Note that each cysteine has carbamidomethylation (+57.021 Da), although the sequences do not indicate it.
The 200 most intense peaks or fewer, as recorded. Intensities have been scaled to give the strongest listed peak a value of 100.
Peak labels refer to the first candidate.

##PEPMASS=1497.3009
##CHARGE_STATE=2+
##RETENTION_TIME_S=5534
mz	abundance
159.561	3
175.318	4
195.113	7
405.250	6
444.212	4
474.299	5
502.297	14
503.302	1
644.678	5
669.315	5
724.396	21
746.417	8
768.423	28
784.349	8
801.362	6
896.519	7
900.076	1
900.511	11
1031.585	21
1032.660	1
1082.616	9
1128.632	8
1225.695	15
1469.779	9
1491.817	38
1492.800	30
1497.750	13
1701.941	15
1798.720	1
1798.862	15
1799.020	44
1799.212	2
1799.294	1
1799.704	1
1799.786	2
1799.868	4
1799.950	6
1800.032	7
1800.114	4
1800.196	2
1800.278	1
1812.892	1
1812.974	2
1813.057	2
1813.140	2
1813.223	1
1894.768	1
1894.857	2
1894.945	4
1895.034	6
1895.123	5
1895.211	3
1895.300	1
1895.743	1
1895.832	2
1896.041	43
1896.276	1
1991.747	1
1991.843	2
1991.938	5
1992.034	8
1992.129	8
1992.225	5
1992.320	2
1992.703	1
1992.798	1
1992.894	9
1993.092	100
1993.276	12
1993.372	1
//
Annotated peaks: 768.423 = y6 | 896.519 = y7 | 1082.616 = y9 | 1491.817 = y13 | 746.417 = y13(2+) | 1701.941 = y15 | 1799.020 = y16 | 1896.041 = y17 | 1993.092 = y18 | 444.212 = b4 | 801.362 = b7 | 669.315 = b6-NH3 | 784.349 = b7-NH3 | 1894.945 = b18-NH3 | 195.113 = int(PP) | 405.250 = int(PPPL) | 502.297 = int(PPPPL) | 503.302 = int(PPPPL) M+1
Best match: VENTLEDVTPPPPLPPSQSVKPFLTYK
Chance of being right: 0.90
Lower-ranked matches: none close
Formula: C139H217N31O42
Intensity explained: 56%
Backbone bonds with an ion: 10 of 26
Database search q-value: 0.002
Residues the ladder does not order: V1-T4, L5-D7, V8-T9, P13-L14, P15-Q18, S19-V20, P22-K27

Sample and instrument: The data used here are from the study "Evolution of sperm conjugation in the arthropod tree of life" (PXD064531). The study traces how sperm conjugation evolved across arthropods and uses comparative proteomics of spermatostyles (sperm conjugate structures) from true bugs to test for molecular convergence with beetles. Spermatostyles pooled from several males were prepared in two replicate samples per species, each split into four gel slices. Conditions of this sample: organism: Cuerna striata; material: spermatostyles (pooled from several males); extract: SDS-PAGE gel slice, in-gel tryptic digest; fraction: gel slice 2. Proteins were subjected to digestion with trypsin. Spectra were acquired on Orbitrap Fusion Lumos.